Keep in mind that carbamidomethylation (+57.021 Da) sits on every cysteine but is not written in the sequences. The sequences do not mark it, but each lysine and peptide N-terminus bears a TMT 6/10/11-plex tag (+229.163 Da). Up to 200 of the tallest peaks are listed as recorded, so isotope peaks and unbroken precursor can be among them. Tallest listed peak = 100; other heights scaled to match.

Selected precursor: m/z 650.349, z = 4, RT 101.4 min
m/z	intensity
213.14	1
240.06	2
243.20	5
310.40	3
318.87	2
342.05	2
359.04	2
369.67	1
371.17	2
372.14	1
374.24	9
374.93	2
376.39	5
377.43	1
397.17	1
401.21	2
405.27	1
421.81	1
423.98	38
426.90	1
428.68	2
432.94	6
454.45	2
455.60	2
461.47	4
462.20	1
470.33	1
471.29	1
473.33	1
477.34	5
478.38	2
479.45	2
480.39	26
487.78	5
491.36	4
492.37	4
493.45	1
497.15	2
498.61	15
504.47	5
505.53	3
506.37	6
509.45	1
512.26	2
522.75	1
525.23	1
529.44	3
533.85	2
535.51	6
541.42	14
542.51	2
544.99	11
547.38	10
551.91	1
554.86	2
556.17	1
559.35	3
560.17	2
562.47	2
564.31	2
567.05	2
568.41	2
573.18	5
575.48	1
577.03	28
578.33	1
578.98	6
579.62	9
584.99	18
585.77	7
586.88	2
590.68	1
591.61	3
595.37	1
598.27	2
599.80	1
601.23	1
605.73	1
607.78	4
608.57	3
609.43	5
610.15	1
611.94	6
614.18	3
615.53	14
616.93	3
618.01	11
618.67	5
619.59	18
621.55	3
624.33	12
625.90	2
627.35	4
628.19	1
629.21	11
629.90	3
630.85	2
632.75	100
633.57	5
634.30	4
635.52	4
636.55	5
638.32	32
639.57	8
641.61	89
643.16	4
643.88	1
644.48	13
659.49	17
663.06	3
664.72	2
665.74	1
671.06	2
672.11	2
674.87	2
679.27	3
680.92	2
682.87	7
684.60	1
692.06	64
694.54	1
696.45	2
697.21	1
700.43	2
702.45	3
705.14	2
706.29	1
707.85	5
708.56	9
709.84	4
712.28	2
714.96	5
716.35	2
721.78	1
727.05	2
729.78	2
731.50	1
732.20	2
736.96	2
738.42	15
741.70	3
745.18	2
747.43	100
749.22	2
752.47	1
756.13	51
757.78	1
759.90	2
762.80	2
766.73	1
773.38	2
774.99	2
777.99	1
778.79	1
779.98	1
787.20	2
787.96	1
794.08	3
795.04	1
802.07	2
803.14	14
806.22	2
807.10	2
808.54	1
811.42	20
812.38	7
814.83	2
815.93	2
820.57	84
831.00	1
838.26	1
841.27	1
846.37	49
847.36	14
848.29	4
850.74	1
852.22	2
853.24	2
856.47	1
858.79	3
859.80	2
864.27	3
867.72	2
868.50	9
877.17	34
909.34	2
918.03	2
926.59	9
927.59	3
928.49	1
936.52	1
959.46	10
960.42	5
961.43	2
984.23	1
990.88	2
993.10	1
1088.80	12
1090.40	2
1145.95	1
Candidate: EFLQVLEQTECQHLHTK [99%]
Mods: only the fixed ones
Theoretical neutral mass: 2597.3678 Da
Explained intensity: 50%
Bonds covered: 11 of 16
Order taken from the database: E1-F2, C11-H15
Labelled peaks: 376.39: y1+, 477.34: y2+, 577.03: y7++, 641.61: y8++, 692.06: y9++, 756.13: y10++, 820.57: y11++, 547.38: y11+++, 877.17: y12++, 926.59: y13++, 506.37: b2+, 619.59: b3+, 747.43: b4+, 846.37: b5+, 423.98: b5++, 959.46: b6+, 480.39: b6++, 1088.80: b7+, 544.99: b7++, 659.49: b9++, 377.43: y1+ iso1, 478.38: y2+ iso1, 847.36: b5+ iso1, 960.42: b6+ iso1

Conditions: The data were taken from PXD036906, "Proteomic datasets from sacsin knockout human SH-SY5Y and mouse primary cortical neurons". The origin of the sample is Mus musculus. enzyme=trypsin. Peptides were fragmented with CID. Expect fragment mass errors of up to 0.5 m/z.